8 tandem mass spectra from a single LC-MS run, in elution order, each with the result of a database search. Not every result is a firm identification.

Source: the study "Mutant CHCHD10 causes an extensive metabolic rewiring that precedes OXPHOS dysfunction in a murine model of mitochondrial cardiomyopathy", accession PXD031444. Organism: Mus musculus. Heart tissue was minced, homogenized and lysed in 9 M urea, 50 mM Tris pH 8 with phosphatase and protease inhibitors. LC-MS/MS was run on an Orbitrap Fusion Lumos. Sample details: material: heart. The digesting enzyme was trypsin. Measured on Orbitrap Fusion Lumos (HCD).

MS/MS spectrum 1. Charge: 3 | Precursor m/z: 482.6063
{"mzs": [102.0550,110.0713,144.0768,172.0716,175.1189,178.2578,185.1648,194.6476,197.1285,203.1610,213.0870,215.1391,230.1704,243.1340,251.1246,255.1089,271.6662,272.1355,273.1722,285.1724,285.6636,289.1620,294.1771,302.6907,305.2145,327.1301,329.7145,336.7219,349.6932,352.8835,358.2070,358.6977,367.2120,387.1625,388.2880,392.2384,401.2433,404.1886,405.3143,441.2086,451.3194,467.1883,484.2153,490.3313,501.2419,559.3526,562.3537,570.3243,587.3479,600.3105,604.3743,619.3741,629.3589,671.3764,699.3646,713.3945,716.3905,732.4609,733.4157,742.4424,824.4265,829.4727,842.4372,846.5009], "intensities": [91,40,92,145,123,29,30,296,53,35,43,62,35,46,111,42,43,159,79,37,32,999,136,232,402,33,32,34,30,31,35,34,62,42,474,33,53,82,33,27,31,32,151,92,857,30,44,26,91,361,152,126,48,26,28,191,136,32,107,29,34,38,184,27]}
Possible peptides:
#1 NGK(+304.21)ELVPDNR (0.99)
Modified residues: a TMTpro tag on K3; Formula: C55[13C]7H105N17[15N]2O20; Error: +0.8 ppm; Cleavages seen: 8 of 9; Precursor neutral mass: 1444.797 Da
Interpreted peaks: 102.0550 imm. E, 144.0768 a2, 172.0716 b2, 175.1189 y1, 197.1285 VP internal, 213.0870 PD internal, 215.1391 EL-CO internal, 243.1340 EL internal, 251.1246 y4^2, 272.1355 y2-NH3, 289.1620 y2, 294.1771 b3-NH3^2, 302.6907 b3^2, 305.2145 intact tag, 327.1301 PDN internal, 358.2070 b4-H2O^2, 358.6977 b4-NH3^2, 367.2120 b4^2, 387.1625 y3-NH3, 404.1886 y3, 484.2153 y4-NH3, 490.3313 GK(+304.21) internal, 501.2419 y4, 562.3537 K(+304.21)E internal, 570.3243 b8-H2O^2, 587.3479 b3-NH3, 600.3105 y5, 604.3743 b3, 619.3741 GK(+304.21)E internal, 629.3589 y8-NH3^2, 713.3945 y6, 716.3905 b4-NH3, 732.4609 GK(+304.21)EL internal, 733.4157 b4, 824.4265 y7-H2O, 829.4727 b5-NH3, 842.4372 y7, 846.5009 b5

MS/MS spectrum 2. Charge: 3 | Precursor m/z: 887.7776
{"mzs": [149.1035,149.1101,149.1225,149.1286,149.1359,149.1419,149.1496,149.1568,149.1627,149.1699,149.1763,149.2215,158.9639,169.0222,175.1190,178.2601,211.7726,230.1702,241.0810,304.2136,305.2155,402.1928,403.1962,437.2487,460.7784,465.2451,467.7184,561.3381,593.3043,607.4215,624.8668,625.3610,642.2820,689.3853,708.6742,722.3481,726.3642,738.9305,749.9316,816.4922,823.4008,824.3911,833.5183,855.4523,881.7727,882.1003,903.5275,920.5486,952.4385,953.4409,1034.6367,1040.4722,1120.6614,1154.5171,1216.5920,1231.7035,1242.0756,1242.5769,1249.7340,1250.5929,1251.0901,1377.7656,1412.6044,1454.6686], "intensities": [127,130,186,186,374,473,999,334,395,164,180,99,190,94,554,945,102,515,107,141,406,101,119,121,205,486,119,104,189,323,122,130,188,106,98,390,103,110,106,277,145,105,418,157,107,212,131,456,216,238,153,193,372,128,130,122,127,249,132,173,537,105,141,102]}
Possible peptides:
#1 (+304.21)-C(+57.02)QETESNEEQSISPEK(+304.21)R via the M+2 peak (0.85)
#2 (+304.21)-C(+57.02)QETESN(+0.98)EEQSISPEK(+304.21)R via the M+1 peak (0.10)
The extra dalton could be deamidation or an isotope peak.
Modified residues: a TMTpro tag on the N-terminus, carbamidomethylation on C1 and a TMTpro tag on K16; Formula: C96[13C]14H181N27[15N]4O42S; Cleavages seen: 12 of 16; Precursor neutral mass: 2660.311 Da (M+2 peak)
Interpreted peaks, assuming the first: 175.1190 y1, 304.2136 y2^2, 305.2155 intact tag, 437.2487 a1, 460.7784 y5^2, 465.2451 b1, 593.3043 b2, 607.4215 y2, 624.8668 y8^2, 689.3853 y9^2, 722.3481 b3, 816.4922 y4-NH3, 823.4008 b4, 833.5183 y4, 903.5275 y5-NH3, 920.5486 y5, 952.4385 b5, 953.4409 b5 M+1, 1120.6614 y7, 1231.7035 y8-NH3, 1377.7656 y9

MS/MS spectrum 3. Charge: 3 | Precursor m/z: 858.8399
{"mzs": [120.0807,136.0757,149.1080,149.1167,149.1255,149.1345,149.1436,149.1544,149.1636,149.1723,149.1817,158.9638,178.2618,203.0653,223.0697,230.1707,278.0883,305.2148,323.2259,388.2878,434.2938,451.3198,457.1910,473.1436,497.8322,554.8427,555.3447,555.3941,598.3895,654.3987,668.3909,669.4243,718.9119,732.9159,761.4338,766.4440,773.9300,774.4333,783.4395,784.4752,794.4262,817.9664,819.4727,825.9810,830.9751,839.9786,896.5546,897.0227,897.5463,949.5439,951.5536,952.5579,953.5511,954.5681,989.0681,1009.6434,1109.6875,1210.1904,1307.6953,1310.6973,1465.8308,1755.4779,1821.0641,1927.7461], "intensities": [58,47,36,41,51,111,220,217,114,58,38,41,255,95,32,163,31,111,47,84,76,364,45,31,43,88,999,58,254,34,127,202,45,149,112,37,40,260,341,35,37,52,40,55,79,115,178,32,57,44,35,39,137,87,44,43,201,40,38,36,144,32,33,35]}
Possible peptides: no reliable match
Precursor neutral mass: 2573.498 Da

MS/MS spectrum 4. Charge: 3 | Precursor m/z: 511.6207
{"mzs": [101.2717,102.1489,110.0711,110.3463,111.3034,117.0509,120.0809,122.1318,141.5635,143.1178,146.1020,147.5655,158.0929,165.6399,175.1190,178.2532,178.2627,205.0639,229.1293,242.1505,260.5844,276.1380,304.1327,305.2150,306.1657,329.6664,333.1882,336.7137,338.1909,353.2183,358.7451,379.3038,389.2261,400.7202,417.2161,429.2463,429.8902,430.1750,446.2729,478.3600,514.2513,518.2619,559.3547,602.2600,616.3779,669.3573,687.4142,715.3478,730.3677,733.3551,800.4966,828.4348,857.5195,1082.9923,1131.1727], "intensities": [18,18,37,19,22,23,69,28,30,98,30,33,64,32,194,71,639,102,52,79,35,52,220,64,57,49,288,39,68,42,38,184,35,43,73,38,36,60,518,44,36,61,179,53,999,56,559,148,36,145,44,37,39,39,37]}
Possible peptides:
#1 M(+15.99)GVITASGLAGLLSAR (0.99)
Modified residues: oxidation on M1; Formula: C65H117N19O21S; Error: +0.7 ppm; Cleavages seen: 12 of 15; Precursor neutral mass: 1531.840 Da
Interpreted peaks: 158.0929 y1-NH3, 175.1190 y1, 205.0639 b2, 229.1293 y2-NH3, 242.1505 GLA internal, 276.1380 a3, 304.1327 b3, 333.1882 y3, 353.2183 b4-CH4SO, 417.2161 b4, 429.2463 y4-NH3, 446.2729 y4, 518.2619 b5, 559.3547 y5, 616.3779 y6, 669.3573 b8-CH4SO, 687.4142 y7, 715.3478 b8-H2O, 733.3551 b8, 800.4966 y8, 828.4348 b9-H2O, 857.5195 y9

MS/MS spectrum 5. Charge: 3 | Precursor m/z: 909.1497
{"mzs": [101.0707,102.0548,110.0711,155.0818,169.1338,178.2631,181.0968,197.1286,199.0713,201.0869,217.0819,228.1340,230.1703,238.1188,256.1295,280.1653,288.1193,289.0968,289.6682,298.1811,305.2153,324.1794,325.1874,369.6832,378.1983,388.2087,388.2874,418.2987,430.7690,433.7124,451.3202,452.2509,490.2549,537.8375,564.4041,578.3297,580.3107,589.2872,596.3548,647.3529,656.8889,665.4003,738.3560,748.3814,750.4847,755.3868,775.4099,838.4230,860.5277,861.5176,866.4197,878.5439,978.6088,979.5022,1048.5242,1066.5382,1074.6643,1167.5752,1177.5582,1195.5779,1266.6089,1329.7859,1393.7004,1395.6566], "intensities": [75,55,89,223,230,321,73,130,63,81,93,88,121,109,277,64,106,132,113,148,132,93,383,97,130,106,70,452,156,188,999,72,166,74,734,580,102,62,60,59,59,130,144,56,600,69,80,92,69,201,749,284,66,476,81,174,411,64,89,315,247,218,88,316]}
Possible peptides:
#1 (+304.21)-LC(+57.02)C(+57.02)QLSEAEPGTPVQWLK(+304.21) via the M+1 peak (0.99)
Modified residues: a TMTpro tag on the N-terminus, carbamidomethylation on C2, carbamidomethylation on C3 and a TMTpro tag on K18; Formula: C108[13C]14H196N26[15N]4O35S2; Cleavages seen: 14 of 17; Precursor neutral mass: 2724.427 Da (M+1 peak)
Interpreted peaks: 101.0707 imm. Q, 102.0548 imm. E, 155.0818 PG internal, 169.1338 PV-CO internal, 197.1286 PV internal, 199.0713 SE-H2O internal, 201.0869 EA internal, 217.0819 SE internal, 228.1340 VQ internal, 238.1188 PGT-H2O internal, 256.1295 PGT internal, 288.1193 SEA internal, 289.0968 C(+57.02)Q internal, 305.2153 intact tag, 325.1874 PVQ internal, 418.2987 b1, 451.3202 y1, 452.2509 PGTPV internal, 537.8375 y6^2, 564.4041 y2, 578.3297 b2, 580.3107 PGTPVQ internal, 656.8889 y9-NH3^2, 665.4003 y9^2, 738.3560 b3, 750.4847 y3, 838.4230 a4, 860.5277 y4-H2O, 861.5176 y4-NH3, 866.4197 b4, 878.5439 y4, 979.5022 b5, 1048.5242 b6-H2O, 1066.5382 b6, 1074.6643 y6, 1167.5752 a7, 1177.5582 b7-H2O, 1195.5779 b7, 1266.6089 b8, 1329.7859 y9, 1395.6566 b9

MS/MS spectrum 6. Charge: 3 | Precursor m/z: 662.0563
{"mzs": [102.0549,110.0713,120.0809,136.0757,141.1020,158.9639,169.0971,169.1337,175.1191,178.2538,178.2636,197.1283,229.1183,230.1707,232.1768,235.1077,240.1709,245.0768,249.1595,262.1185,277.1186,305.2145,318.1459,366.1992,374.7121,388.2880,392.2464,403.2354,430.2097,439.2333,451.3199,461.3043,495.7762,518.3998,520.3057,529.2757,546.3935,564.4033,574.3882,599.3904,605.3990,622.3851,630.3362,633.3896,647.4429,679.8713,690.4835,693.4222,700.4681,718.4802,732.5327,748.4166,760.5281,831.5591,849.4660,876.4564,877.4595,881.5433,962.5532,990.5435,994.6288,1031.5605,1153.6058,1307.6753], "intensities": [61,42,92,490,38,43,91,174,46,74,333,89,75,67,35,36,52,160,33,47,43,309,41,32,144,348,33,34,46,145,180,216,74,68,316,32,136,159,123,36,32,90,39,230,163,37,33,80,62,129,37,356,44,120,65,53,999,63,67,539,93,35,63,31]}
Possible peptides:
#1 (+304.21)-SQIDELYAT(-18.01)IK(+304.21)I (0.85)
Modified residues: a TMTpro tag on the N-terminus, dehydration on T9 and a TMTpro tag on K11; Formula: C79[13C]14H152N16[15N]4O26; Error: -3.4 ppm; Cleavages seen: 10 of 11; Precursor neutral mass: 1983.147 Da
Interpreted peaks: 102.0549 imm. E, 136.0757 imm. Y, 169.1337 T(-18.01)I-CO internal, 197.1283 T(-18.01)I internal, 229.1183 ID internal, 235.1077 YA internal, 245.0768 DE internal, 305.2145 intact tag, 318.1459 YAT(-18.01) internal, 392.2464 b1, 520.3057 b2, 546.3935 y2-H2O, 564.4033 y2, 605.3990 a3, 633.3896 b3, 700.4681 AT(-18.01)IK(+304.21) internal, 748.4166 b4, 760.5281 y4, 831.5591 y5, 849.4660 a5, 877.4595 b5, 962.5532 a6, 990.5435 b6, 994.6288 y6, 1153.6058 b7, 1307.6753 b9

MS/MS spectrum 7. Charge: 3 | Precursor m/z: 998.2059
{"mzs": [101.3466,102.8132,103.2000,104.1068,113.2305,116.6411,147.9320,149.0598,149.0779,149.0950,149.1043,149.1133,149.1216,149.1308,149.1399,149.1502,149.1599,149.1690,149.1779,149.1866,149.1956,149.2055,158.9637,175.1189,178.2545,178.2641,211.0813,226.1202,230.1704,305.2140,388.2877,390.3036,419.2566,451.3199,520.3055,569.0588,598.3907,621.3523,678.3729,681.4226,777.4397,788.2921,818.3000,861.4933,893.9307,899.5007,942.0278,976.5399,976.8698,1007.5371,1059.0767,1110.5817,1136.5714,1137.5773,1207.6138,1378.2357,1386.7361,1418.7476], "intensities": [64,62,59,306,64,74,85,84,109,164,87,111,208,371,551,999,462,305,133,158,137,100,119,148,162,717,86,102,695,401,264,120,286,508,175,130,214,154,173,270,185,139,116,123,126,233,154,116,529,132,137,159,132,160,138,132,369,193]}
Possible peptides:
#1 (+304.21)-NTTGVTEEALK(+304.21)EFSMM(+15.99)FK(+304.21) via the M+1 peak (0.50)
#2 (+304.21)-NTTGVTEEALK(+304.21)EFSM(+15.99)MFK(+304.21) via the M+1 peak (0.50)
The site of the modification is ambiguous.
Precursor neutral mass: 2991.596 Da (M+1 peak)
Interpreted peaks, assuming the first: 305.2140 intact tag, 419.2566 b1, 451.3199 y1, 520.3055 b2, 598.3907 y2, 621.3523 b3, 678.3729 b4, 681.4226 y3-CH4SO, 777.4397 b5, 899.5007 y5-CH4SO, 976.5399 parent-CH4SO^3, 976.8698 parent-CH4SO^3 M+1, 1007.5371 b7, 1136.5714 b8, 1137.5773 b8 M+1, 1207.6138 b9

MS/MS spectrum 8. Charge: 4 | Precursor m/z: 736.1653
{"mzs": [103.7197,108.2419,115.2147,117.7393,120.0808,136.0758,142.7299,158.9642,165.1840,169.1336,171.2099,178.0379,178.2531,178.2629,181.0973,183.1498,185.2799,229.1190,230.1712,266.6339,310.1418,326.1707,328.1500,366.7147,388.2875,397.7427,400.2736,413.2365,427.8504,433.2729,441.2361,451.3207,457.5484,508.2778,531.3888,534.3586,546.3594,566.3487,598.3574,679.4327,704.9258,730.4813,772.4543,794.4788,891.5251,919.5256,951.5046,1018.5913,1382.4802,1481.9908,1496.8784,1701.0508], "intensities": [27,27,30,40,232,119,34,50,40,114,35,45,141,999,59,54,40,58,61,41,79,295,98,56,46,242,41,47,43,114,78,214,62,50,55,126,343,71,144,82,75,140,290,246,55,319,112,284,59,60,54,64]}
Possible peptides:
#1 (+304.21)-QLPEFVPLDYSIPTEIPVM(+15.99)K(+304.21) via the M+1 peak (0.90)
Modified residues: a TMTpro tag on the N-terminus, oxidation on M19 and a TMTpro tag on K20; Formula: C125[13C]14H220N24[15N]4O38S; Cleavages seen: 8 of 19; Precursor neutral mass: 2940.632 Da (M+1 peak)
Interpreted peaks: 120.0808 imm. F, 136.0758 imm. Y, 229.1190 LD internal, 310.1418 PTE-H2O internal, 326.1707 PLD internal, 328.1500 PTE internal, 397.7427 y4^2, 433.2729 b1, 441.2361 IPTE internal, 451.3207 y1, 534.3586 y2-CH4SO, 546.3594 b2, 598.3574 y2, 730.4813 y4-CH4SO, 772.4543 b4, 794.4788 y4, 891.5251 a5, 919.5256 b5, 1018.5913 b6